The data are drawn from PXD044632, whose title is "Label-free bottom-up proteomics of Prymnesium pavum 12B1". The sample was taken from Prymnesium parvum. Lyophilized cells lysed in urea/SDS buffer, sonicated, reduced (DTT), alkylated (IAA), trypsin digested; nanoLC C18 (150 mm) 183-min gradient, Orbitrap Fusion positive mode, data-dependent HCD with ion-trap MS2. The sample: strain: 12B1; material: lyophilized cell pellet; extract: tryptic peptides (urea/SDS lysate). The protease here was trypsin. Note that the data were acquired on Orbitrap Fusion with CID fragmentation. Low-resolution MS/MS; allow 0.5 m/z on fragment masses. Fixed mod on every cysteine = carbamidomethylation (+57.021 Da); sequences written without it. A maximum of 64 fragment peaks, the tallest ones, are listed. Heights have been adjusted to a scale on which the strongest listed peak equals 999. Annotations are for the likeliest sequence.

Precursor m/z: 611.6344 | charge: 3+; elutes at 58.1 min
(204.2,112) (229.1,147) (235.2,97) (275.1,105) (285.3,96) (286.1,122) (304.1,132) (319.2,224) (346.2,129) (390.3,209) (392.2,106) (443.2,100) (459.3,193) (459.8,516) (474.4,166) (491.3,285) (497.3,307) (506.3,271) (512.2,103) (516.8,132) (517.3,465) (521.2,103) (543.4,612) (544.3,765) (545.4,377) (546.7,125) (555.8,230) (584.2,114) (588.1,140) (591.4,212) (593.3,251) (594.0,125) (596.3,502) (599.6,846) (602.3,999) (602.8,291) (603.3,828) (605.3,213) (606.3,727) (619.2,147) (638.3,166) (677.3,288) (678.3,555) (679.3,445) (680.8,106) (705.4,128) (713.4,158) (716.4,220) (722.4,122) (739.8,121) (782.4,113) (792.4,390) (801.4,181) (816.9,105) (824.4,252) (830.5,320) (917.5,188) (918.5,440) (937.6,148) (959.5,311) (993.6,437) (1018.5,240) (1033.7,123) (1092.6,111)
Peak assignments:
m/z 319.2: y3
m/z 390.3: y4
m/z 491.3: y5
m/z 606.3: y6
m/z 705.4: y7
m/z 792.4: y8
m/z 1033.7: y10
m/z 517.3: y10(2+)
m/z 816.9: y16(2+)
m/z 521.2: b10(2+)
m/z 722.4: b14(2+)
m/z 801.4: b16(2+)
m/z 782.4: b8-H2O
m/z 555.8: b11-H2O(2+)
m/z 713.4: b14-H2O(2+)
Leading candidate: EAAGDKLDLQSVDTASGR
Certainty: 99%
PTMs: none | Elemental formula: C74H125N23O31 | Mass error: -5.3 ppm | Intensity explained: 21% | Backbone bonds with an ion: 9 of 17 | Observed mass: 1831.881 Da | Residues whose order the peaks leave open: E1-A2, A3-D8, L9-Q10, G17-R18